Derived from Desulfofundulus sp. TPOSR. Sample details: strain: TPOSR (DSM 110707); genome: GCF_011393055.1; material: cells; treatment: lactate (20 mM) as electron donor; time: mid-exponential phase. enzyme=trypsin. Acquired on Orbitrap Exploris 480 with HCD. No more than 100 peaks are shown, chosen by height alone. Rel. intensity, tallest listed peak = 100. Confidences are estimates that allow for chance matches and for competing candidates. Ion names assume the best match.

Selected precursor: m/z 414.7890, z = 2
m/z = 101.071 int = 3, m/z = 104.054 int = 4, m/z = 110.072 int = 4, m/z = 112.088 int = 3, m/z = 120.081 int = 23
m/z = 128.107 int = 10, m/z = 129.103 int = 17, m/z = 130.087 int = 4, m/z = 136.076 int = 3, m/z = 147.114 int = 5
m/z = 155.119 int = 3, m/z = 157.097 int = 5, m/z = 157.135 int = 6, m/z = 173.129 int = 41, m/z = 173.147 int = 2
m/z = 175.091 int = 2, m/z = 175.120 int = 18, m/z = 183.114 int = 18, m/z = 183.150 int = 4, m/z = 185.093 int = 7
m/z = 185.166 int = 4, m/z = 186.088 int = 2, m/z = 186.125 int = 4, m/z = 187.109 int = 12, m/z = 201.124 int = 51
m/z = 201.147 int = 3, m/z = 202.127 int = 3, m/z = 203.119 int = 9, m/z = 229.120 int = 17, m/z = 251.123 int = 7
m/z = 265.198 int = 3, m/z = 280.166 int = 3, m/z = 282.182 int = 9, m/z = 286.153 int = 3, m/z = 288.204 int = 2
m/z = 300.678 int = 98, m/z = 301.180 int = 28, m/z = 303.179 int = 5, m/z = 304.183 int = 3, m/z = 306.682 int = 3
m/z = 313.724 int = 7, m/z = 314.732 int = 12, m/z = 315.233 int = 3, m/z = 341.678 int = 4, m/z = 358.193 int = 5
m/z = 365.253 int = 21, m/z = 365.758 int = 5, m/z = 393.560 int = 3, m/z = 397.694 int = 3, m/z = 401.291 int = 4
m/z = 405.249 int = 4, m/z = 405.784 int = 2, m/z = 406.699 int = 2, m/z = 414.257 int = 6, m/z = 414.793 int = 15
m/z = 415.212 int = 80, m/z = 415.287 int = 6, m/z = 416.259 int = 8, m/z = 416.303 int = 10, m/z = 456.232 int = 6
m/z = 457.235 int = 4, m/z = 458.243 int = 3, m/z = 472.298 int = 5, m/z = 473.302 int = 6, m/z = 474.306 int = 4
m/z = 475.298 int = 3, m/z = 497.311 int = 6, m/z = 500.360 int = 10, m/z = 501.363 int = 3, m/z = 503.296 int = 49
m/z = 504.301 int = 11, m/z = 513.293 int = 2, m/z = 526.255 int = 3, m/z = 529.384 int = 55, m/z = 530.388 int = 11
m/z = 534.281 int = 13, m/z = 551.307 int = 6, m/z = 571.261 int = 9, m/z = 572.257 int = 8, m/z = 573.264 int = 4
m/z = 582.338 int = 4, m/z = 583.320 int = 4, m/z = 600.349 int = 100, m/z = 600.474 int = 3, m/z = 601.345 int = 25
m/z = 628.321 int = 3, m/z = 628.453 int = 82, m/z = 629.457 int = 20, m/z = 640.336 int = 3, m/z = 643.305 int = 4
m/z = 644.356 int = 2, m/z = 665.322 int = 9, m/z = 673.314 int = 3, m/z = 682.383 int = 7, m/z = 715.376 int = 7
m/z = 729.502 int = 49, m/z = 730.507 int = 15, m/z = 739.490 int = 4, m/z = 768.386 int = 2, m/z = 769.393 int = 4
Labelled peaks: y1 147.11, y4 529.38, y4^2+ 265.20, y5 628.45, y5^2+ 314.73, y6 729.50, y6^2+ 365.25, b2 201.12, y1-H2O 129.10, y1-NH3 130.09, b2-H2O 183.11, b3-H2O 282.18, a2 173.13, p-H2O^2+ 405.78, imm(R-NH3) 112.09, b2 iso1 202.13, y5^2+ iso1 315.23, y6^2+ iso1 365.76, y4 iso1 530.39, y5 iso1 629.46, y6 iso1 730.51
Potential peptides:
* VTVILRK: 0.95
Bond coverage: 4 of 6 | Precursor neutral mass: 827.563 Da | Order not fixed by the main ion series: I4-R6